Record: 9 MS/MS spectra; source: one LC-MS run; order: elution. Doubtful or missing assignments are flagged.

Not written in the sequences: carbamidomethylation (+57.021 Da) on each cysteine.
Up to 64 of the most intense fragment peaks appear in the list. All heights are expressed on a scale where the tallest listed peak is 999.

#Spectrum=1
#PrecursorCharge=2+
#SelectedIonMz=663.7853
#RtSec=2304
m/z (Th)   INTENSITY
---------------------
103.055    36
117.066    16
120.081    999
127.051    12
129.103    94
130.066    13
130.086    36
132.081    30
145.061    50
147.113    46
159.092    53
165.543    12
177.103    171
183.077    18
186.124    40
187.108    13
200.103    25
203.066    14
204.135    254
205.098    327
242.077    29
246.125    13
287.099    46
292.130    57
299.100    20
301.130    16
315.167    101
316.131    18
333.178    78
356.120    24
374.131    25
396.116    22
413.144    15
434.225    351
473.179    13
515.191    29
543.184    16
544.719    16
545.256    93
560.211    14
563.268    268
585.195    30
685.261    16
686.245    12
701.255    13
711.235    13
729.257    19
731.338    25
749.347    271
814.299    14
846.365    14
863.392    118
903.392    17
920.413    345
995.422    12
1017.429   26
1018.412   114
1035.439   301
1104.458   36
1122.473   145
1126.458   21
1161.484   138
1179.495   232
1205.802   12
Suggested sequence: FGSN(+0.98)GNWETEGK (0.99)
Theoretical neutral mass: 1325.5524 Da
Peak assignments:
  117.07 GS-CO internal
  120.08 Imm-F
  127.05 GS-H2O internal
  129.10 y1-H2O
  130.09 y1-NH3
  145.06 GS internal
  147.11 y1
  159.09 Imm-W
  177.10 a2
  186.12 y2-H2O
  187.11 y2-NH3
  203.07 SN(+0.98) internal
  204.14 y2
  205.10 b2
  287.10 N(+0.98)GN internal
  292.13 b3
  301.13 NW internal
  315.17 y3-H2O
  316.13 WE internal
  333.18 y3
  374.13 SN(+0.98)GN internal
  434.23 y4
  473.18 N(+0.98)GNW internal
  545.26 y5-H2O
  560.21 b6-H2O
  563.27 y5
  731.34 y6-H2O
  749.35 y6
  846.37 y7-NH3
  863.39 y7
  903.39 y8-NH3
  920.41 y8
  1017.43 y9-H2O
  1018.41 y9-NH3
  1035.44 y9
  1104.46 y10-H2O
  1122.47 y10
  1161.48 y11-H2O
  1179.50 y11

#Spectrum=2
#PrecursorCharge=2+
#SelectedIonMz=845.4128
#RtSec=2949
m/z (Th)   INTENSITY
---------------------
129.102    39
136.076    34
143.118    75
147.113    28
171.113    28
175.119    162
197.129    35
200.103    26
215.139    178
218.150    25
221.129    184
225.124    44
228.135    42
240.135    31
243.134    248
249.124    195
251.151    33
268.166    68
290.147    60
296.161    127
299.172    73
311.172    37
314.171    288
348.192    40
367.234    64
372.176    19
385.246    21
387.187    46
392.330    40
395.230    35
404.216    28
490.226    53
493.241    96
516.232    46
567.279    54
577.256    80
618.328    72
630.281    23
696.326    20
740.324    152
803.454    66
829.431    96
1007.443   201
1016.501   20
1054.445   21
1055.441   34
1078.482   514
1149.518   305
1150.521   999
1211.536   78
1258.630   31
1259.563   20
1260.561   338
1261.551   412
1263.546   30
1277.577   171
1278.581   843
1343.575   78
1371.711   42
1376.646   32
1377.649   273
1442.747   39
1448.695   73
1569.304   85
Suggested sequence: ELAVQAAN(-17.03)GIYSAEDR (0.70)
Peak assignments:
  136.08 Imm-Y
  175.12 y1
  215.14 a2
  225.12 b2-H2O
  243.13 b2
  290.15 y2
  296.16 b3-H2O
  299.17 AVQ internal
  314.17 b3
  395.23 b4-H2O
  490.23 y4
  577.26 y5
  630.28 y12-H2O++
  740.32 y6
  1007.44 y9
  1078.48 y10
  1149.52 y11
  1259.56 y12-H2O
  1260.56 y12-NH3
  1277.58 y12
  1376.65 y13

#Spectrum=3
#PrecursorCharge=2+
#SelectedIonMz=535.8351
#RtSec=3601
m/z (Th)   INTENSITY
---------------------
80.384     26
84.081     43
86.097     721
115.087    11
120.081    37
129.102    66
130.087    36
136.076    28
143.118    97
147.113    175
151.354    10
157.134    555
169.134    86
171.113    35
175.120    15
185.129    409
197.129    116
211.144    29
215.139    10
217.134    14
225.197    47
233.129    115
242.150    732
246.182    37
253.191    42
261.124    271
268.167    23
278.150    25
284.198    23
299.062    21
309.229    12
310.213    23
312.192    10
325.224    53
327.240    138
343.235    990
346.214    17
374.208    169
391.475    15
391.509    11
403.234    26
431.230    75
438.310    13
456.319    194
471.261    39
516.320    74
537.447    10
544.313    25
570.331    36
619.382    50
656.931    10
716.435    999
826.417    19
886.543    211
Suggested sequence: ALGLPYLPVK (0.99)
Theoretical neutral mass: 1069.6536 Da
Peak assignments:
  84.08 Imm-K-NH3
  86.10 Imm-L/I
  129.10 y1-H2O
  130.09 y1-NH3
  136.08 Imm-Y
  143.12 LG-CO internal
  147.11 y1
  157.13 a2
  169.13 PV-CO internal
  171.11 LG internal
  185.13 b2
  197.13 PV internal
  211.14 LP internal
  233.13 PY-CO internal
  242.15 b3
  246.18 y2
  261.12 PY internal
  268.17 GLP internal
  284.20 LGL internal
  310.21 LPV internal
  325.22 y3-H2O
  343.24 y3
  374.21 LPY internal
  431.23 GLPY internal
  438.31 y4-H2O
  456.32 y4
  471.26 PYLP internal
  570.33 PYLPV internal
  619.38 y5
  716.44 y6
  886.54 y8

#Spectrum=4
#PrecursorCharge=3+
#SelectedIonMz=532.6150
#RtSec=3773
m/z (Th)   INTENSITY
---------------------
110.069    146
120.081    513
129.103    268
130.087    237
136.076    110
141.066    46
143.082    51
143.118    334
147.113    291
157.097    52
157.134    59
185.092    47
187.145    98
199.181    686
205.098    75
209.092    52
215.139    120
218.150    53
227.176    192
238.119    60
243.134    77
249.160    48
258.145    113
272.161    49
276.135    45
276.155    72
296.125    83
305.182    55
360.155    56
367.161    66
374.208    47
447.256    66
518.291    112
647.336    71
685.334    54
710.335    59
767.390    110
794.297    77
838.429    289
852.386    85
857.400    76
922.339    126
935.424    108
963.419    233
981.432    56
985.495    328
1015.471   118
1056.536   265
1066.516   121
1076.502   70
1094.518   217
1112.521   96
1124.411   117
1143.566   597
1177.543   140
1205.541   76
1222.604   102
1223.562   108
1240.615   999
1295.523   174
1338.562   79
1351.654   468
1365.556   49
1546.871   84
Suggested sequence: IIEPSAFALNELEK and a sodium ion in place of a proton (+21.982 Da), position not fixed by the fragments (0.90)
Peak assignments:
  120.08 Imm-F
  129.10 y1-H2O
  130.09 y1-NH3
  147.11 y1
  157.10 PS-CO internal
  185.09 PS internal
  199.18 a2
  215.14 IE-CO internal
  227.18 b2
  243.13 IE internal
  258.15 y2-H2O
  276.16 y2
  685.33 y12++
  767.39 y6
  838.43 y7
  985.50 y8
  1056.54 y9
  1143.57 y10
  1222.60 y11-H2O
  1240.62 y11
  1351.65 y12-H2O

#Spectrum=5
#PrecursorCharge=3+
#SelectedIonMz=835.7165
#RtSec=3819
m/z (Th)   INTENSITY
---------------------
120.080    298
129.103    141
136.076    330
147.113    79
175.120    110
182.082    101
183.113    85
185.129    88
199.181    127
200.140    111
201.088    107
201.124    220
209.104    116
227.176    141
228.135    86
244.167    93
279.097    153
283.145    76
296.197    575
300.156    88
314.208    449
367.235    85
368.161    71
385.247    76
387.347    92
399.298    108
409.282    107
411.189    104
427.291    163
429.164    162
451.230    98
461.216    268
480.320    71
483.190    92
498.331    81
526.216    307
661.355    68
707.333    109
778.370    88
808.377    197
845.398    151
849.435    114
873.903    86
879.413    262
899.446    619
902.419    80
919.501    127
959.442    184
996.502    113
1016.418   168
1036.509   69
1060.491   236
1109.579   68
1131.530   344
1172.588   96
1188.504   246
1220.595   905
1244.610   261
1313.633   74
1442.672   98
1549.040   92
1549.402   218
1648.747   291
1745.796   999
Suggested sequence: YDFYGIPPTDDPSHPMYGLYR at M+1 (0.90)
Theoretical neutral mass: 2503.1154 Da
Peak assignments:
  120.08 Imm-F
  136.08 Imm-Y
  175.12 y1
  279.10 b2
  368.16 FYG internal
  411.19 PPTD internal
  429.16 PTDD internal
  483.19 DFYG internal
  526.22 PPTDD internal
  899.45 y7
  1036.51 y8
  1220.60 y10
  1648.75 y14
  1745.80 y15

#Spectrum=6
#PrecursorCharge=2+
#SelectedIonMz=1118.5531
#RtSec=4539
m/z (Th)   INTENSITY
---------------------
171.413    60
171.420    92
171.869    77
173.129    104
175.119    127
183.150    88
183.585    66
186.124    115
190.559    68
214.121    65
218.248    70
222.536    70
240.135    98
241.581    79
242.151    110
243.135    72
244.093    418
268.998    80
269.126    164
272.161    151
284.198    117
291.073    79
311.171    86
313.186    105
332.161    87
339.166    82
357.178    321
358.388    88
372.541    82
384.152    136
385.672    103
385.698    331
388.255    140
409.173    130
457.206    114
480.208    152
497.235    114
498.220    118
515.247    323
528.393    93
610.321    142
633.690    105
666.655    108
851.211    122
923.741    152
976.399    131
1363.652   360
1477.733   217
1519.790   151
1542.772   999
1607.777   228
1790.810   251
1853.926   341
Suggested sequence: QDISAIMIDEFQDNNILQK at M+1 (0.90)
Theoretical neutral mass: 2234.0889 Da
Peak assignments:
  244.09 b2
  272.16 ISA internal
  339.17 b3-H2O
  357.18 b3
  388.26 y3
  457.21 DNNI internal
  497.24 b5-H2O
  498.22 b5-NH3
  515.25 b5
  610.32 b6-H2O
  1363.65 y11
  1607.78 y13

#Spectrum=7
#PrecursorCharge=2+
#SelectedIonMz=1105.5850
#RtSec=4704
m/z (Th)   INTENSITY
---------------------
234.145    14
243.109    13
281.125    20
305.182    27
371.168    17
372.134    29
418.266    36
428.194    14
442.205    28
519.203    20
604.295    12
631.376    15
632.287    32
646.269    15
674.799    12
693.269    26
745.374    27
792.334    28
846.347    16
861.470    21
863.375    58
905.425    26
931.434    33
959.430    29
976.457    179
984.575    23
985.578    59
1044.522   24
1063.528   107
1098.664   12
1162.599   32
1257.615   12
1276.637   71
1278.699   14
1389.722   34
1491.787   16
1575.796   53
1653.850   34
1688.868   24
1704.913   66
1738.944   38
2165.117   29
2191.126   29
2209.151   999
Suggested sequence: NQQAIYDNYLPEILNAVTK at M+3 (0.55) or NQQAIYDN(+0.98)YLPEILNAVTK at M+2 (0.15)
Peak assignments (best match):
  243.11 b2
  371.17 b3
  418.27 y4
  442.21 b4
  984.58 y9
  985.58 y9 M+1

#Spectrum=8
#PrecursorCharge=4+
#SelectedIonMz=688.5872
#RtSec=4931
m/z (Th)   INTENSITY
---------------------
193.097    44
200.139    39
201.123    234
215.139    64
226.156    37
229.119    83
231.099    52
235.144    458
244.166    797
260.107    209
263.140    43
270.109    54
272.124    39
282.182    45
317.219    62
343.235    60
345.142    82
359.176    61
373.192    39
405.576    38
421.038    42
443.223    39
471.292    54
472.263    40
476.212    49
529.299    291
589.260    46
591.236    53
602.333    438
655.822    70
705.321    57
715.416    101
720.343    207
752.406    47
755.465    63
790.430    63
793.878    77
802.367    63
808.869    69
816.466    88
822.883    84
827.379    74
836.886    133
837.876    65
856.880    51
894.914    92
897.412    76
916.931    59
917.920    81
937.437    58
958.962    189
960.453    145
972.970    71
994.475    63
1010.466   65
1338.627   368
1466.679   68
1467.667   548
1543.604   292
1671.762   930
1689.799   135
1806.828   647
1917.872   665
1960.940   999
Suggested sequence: VYTENIAPALVEEFGYTTIMQVPK, carrying a calcium ion in place of two protons (+37.947 Da) at an undetermined site (0.90)
Peak assignments:
  215.14 TI internal
  226.16 y2-H2O
  231.10 TE internal
  235.14 a2
  244.17 y2
  260.11 MQ internal
  263.14 b2
  282.18 IAP internal
  343.24 y3
  345.14 TEN internal
  359.18 MQV internal
  373.19 IMQ internal
  471.29 y4
  472.26 IMQV internal
  589.26 b5-H2O
  602.33 y5
  715.42 y6
  816.47 y7
  1338.63 b12
  1467.67 b13
  1671.76 b15
  1917.87 b17-H2O
  1960.94 y17

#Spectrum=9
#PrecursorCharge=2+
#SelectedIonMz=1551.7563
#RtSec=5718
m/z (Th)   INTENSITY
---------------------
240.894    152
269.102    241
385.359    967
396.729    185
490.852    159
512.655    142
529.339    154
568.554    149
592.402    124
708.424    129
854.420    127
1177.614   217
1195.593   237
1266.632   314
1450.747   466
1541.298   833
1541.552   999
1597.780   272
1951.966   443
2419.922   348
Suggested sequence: TALDSEDYALAGEAMLALANLNDTYSQIK at M+1 (0.60)
Peak assignments:
  854.42 y7
  1195.59 y10
  1266.63 y11
  1450.75 y13
  1951.97 y18

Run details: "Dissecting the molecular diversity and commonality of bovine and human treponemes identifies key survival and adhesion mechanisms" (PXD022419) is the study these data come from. Digestion of the proteins employed trypsin. Instrument of acquisition: Q Exactive.